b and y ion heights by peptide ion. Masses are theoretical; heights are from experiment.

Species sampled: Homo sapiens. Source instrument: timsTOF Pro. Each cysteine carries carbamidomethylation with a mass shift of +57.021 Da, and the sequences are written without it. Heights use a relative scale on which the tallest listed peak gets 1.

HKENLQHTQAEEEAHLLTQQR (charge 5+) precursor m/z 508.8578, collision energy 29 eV
303.178 = 0.34 = y2+
311.669 = 0.28 = b5++
395.204 = 0.53 = b3+
431.236 = 1.00 = y3+
444.228 = 0.32 = b7++
494.752 = 0.37 = b8++
509.247 = 0.61 = b4+
532.284 = 0.38 = y4+
594.299 = 0.32 = b10++
612.820 = 0.35 = y10++
645.368 = 0.47 = y5+
658.821 = 0.38 = b11++
677.341 = 0.69 = y11++
712.860 = 0.21 = y12++
723.342 = 0.25 = b12++
758.452 = 0.53 = y6+
787.863 = 0.58 = b13++
895.511 = 0.15 = y7+

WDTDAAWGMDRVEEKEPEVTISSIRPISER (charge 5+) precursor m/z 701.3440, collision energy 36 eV
304.162 = 0.45 = y2+
403.161 = 0.41 = b3+
435.761 = 0.59 = y7++
479.277 = 0.40 = y8++
522.793 = 0.50 = y9++
579.336 = 0.65 = y10++
601.330 = 0.61 = y5+
629.859 = 0.50 = y11++
660.262 = 0.26 = b6+
679.394 = 1.00 = y12++
743.915 = 0.51 = y13++
792.441 = 0.32 = y14++
856.963 = 0.47 = y15++
921.010 = 0.52 = y16++
985.531 = 0.35 = y17++
1044.580 = 0.30 = y9+
1099.587 = 0.59 = y19++

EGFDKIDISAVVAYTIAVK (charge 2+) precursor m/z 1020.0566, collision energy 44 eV
317.218 = 0.35 = y3+
430.302 = 0.75 = y4+
577.262 = 0.65 = b5+
690.346 = 0.60 = b6+
765.451 = 0.35 = y7+
805.373 = 0.65 = b7+
864.519 = 1.00 = y8+
918.457 = 0.36 = b8+
1005.489 = 0.51 = b9+
1034.625 = 0.16 = y10+
1121.656 = 0.96 = y11+

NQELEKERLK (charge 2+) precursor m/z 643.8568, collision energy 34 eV
260.197 = 0.65 = y2+
372.151 = 0.24 = b3+
416.298 = 1.00 = y3+
485.235 = 0.56 = b4+
545.341 = 0.64 = y4+
742.373 = 0.35 = b6+
802.478 = 0.51 = y6+
871.416 = 0.25 = b7+
1027.517 = 0.34 = b8+
1140.601 = 0.10 = b9+